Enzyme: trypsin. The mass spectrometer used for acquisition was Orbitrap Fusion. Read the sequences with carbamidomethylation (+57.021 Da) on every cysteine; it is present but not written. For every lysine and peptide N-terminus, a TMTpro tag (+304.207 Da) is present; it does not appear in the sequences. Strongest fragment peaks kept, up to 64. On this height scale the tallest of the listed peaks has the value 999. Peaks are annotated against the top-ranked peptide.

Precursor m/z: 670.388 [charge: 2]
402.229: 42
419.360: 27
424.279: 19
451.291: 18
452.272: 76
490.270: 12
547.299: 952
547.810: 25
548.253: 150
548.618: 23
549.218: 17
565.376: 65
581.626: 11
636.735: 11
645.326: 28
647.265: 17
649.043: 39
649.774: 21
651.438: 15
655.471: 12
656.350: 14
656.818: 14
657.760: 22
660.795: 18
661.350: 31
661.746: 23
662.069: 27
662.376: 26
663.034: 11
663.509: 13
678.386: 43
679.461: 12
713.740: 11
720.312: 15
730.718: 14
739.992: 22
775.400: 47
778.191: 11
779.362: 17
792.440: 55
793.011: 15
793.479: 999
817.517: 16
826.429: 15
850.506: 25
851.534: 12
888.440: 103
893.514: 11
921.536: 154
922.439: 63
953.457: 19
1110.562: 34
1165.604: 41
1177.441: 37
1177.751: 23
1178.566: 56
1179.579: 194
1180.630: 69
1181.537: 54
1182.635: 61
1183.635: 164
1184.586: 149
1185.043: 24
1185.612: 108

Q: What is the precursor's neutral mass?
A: Computed: 1338.761 Da. Method: (m/z − 1.00728) × 2.

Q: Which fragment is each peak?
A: 402.229 y3-NH3 | 424.279 a1 | 452.272 b1 | 490.270 y4 | 547.299 y5 | 565.376 b2 | 775.400 y7 | 793.479 b4 | 850.506 b5 | 921.536 b6

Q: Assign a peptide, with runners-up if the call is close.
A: FLLDGAPFR
P(correct): 0.98